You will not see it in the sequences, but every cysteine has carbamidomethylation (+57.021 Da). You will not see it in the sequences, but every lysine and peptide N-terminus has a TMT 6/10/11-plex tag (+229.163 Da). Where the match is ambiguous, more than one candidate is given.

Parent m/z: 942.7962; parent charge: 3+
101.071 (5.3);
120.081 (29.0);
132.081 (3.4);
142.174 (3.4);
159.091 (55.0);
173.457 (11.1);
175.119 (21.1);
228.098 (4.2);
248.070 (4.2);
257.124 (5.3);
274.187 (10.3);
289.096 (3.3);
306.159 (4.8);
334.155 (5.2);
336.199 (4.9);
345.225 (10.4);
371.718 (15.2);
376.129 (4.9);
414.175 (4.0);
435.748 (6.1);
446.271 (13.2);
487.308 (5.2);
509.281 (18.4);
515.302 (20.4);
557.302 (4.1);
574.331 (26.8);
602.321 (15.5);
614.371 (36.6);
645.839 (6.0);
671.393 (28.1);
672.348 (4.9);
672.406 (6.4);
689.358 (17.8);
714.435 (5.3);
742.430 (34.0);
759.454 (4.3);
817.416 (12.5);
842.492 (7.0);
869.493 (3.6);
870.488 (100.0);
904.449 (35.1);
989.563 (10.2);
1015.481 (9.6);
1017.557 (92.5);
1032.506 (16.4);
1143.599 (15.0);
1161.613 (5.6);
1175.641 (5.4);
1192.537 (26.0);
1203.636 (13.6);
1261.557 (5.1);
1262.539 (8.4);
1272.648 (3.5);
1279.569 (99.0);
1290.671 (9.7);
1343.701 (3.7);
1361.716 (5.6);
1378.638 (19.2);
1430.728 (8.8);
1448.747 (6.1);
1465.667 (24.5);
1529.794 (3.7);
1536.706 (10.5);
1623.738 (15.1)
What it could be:
- DGLVGAQFWSASVSCQSQDQTAVR, 99%
Formula: C117[13C]4H189N34[15N]O41S | Precursor mass error: +2.2 ppm | Bond coverage: 21 of 23 | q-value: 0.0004 | Species: Homo sapiens
Peak assignments: 175.119 = y1, 274.187 = y2, 345.225 = y3, 446.271 = y4, 574.331 = y5, 689.358 = y6, 817.416 = y7, 904.449 = y8, 1032.506 = y9, 1192.537 = y10, 1279.569 = y11, 1378.638 = y12, 1465.667 = y13, 1536.706 = y14, 1623.738 = y15, 515.302 = b3, 614.371 = b4, 671.393 = b5, 742.430 = b6, 870.488 = b7, 1017.557 = b8, 1203.636 = b9, 1290.671 = b10, 1361.716 = b11, 1448.747 = b12, 557.302 = y5-NH3, 1015.481 = y9-NH3, 1261.557 = y11-H2O, 1262.539 = y11-NH3, 1272.648 = b10-H2O, 1343.701 = b11-H2O, 1430.728 = b12-H2O, 1529.794 = b13-H2O, 487.308 = a3, 714.435 = a6, 842.492 = a7, 989.563 = a8, 1175.641 = a9, 248.070 = int(SC), 257.124 = int(GAQ), 289.096 = int(CQ), 306.159 = int(FW-CO), 334.155 = int(FW), 376.129 = int(SCQ), 101.071 = Q immonium, 120.081 = F immonium, 159.091 = W immonium

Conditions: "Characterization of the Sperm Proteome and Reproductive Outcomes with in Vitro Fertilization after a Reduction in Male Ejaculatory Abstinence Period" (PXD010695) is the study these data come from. The sample material stems from Homo sapiens. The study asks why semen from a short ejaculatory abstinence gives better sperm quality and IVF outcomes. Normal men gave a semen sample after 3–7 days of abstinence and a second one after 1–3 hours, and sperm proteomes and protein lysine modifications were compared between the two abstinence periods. Experimental condition: material: sperm from semen; clinical group: normal. For digestion, trypsin was used. Tandem mass spectra were obtained on Orbitrap Fusion by means of HCD fragmentation.